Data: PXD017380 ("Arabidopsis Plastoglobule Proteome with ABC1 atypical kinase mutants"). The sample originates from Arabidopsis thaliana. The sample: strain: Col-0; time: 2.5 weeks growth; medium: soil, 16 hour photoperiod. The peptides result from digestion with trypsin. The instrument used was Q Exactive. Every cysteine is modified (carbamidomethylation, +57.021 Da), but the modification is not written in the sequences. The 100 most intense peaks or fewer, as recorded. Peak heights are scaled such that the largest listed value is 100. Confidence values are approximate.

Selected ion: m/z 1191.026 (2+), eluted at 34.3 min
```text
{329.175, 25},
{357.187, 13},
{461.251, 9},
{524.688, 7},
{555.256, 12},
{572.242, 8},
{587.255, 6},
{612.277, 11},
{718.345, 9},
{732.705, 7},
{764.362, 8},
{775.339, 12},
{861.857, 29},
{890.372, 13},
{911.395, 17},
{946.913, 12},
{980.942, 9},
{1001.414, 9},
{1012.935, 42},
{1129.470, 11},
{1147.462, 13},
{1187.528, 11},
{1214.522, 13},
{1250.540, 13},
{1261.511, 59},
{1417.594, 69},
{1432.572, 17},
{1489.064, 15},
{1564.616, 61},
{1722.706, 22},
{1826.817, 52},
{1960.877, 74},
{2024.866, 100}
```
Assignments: y5 (555.256); y6 (612.277); b7 (718.345); y7 (775.339); y8 (890.372); y18-CH4SO²⁺ (980.942); y9-NH3 (1001.414); y18²⁺ (1012.935); y10-H2O (1129.470); y10 (1147.462); y11 (1261.511); y13 (1417.594); y14 (1564.616); b17 (1826.817); y18-CH4SO (1960.877); y18 (2024.866)
ID: GADIPTYVM[+15.9949]GVNEQDYGHDVAN - 0.90
Formula: C101H149N27O38S
Monoisotopic mass: 2380.0278 Da
Bonds covered: 10 of 21
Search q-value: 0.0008
Neutral mass: 2380.037 Da
Stretches of unproven order: G1-I4, P5-Y7, G10-V11, E13-Q14, H18-N22